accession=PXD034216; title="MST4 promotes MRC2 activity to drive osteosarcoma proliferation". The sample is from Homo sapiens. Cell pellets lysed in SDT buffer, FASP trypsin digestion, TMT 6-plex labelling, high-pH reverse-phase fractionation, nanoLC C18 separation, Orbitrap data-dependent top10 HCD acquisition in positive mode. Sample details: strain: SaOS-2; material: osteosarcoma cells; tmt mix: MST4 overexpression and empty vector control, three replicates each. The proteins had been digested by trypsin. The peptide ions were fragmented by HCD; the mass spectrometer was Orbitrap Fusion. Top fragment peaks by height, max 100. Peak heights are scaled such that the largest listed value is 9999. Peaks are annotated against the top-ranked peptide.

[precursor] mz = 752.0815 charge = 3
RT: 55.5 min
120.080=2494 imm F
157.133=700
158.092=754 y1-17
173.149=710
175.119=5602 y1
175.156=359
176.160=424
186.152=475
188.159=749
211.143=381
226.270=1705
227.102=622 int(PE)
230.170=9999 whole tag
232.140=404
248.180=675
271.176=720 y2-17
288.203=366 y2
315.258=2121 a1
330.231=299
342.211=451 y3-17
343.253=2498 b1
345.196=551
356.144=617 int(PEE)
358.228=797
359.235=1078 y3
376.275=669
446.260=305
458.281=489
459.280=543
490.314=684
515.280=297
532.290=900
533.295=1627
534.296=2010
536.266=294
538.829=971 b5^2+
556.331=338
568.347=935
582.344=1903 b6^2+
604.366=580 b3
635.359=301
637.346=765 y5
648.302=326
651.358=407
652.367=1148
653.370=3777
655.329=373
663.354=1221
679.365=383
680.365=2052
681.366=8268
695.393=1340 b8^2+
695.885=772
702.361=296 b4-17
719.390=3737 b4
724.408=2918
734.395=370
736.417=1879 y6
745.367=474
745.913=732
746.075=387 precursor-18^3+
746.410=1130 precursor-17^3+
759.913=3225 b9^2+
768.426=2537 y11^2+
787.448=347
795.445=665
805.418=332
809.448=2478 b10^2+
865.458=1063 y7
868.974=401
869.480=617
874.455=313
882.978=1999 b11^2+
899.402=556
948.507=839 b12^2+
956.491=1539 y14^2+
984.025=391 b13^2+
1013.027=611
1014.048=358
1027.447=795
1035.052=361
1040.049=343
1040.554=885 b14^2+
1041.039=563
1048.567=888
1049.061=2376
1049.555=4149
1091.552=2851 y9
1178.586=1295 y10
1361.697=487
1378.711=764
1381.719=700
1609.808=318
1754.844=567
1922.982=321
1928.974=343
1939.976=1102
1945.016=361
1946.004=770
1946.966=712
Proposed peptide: (+229.16)-IFNDK(+229.16)SPEEVFMAIR
Match probability: 0.99
Could also be: none
PTMs: a TMT 6/10/11-plex tag on the N-terminus and a TMT 6/10/11-plex tag on K5
Formula: C97[13C]8H166N22[15N]2O28S
Calculated mass: 2253.2233 Da
Precursor error: -0.3 ppm
Share of listed intensity explained: 49%
Protein: Neurofibromin (NF1, P21359)
Order taken from the database: F2-N3, P7-E8